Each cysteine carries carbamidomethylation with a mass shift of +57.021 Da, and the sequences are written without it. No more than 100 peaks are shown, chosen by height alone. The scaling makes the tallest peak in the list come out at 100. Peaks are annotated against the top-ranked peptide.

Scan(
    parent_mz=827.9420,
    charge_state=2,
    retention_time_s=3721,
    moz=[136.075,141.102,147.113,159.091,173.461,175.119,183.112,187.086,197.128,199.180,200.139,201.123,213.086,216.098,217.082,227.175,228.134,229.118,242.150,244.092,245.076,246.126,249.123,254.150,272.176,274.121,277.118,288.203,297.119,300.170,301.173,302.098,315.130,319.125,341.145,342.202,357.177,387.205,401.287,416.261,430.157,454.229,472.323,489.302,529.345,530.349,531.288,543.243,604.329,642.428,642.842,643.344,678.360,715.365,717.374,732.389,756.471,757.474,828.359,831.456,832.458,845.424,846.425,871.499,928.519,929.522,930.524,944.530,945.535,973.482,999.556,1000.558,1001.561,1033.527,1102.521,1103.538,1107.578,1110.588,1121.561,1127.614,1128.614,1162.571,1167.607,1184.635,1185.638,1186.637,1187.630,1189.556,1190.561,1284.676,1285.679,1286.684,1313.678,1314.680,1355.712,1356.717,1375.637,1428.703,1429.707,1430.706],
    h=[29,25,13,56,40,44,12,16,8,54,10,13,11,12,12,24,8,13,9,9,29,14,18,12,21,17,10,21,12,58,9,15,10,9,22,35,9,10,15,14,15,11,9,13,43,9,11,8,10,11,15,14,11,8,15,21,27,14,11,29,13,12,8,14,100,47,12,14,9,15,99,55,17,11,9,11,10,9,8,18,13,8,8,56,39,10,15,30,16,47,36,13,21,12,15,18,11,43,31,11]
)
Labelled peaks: y1 175.12; y2 288.20; y3 401.29; y4 472.32; y5 529.35; y6 642.43; y7 756.47; y8 871.50; y9 928.52; y10 999.56; y11 1127.61; y12 1184.64; y13 1313.68; y14 1428.70; b2 227.18; b3 342.20; y11-NH3 1110.59; y12-NH3 1167.61; a2 199.18; internal-IGA 242.15; internal-AGD 244.09; internal-DQ[Deamidated]G 302.10; internal-Q[Deamidated]GQ 315.13; internal-DQ[Deamidated]GQ 430.16; y5 iso1 530.35; y7 iso1 757.47; y9 iso1 929.52; y9 iso2 930.52; y10 iso1 1000.56; y10 iso2 1001.56; y11 iso1 1128.61; y12 iso1 1185.64; y12 iso2 1186.64; y13 iso1 1314.68; y14 iso1 1429.71; y14 iso2 1430.71
Rank 1: LLDQ[Deamidated]GQAGDNIGALLR
Reliability: 99%
Modified residues: deamidation on Q4; Elemental formula: C70H119N21O25; Calculated monoisotopic mass: 1653.8686 Da; Precursor mass error: +0.5 ppm; Bonds covered: 14 of 15; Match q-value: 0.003; Precursor neutral mass: 1653.869 Da; Residues whose order the peaks leave open: none

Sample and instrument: Protease for the digest: trypsin. Fragmentation was carried out by HCD, with Orbitrap Fusion as the instrument.